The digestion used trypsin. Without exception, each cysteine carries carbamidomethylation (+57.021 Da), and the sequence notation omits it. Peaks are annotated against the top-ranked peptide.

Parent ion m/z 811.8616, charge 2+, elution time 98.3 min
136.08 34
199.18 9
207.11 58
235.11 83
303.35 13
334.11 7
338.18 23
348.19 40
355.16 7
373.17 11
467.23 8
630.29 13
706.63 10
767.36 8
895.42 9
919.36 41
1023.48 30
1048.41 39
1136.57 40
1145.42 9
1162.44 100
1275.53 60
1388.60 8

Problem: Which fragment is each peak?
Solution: y2 = 338.18, y3 = 467.23, y4 = 630.29, y6 = 919.36, y7 = 1048.41, y8 = 1162.44, y9 = 1275.53, y10 = 1388.60, b2 = 235.11, b3 = 348.19, y8-NH3 = 1145.42, a2 = 207.11, Y immonium = 136.08

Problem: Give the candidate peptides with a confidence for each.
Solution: AYLLNECEYEYR [secure]
Probable second peptide in the scan: ISDGILQQTAEQYR (2+, m/z 811.41): b4 = 373.17, y6 = 767.36, y7 = 895.42, y8 = 1023.48, y9 = 1136.57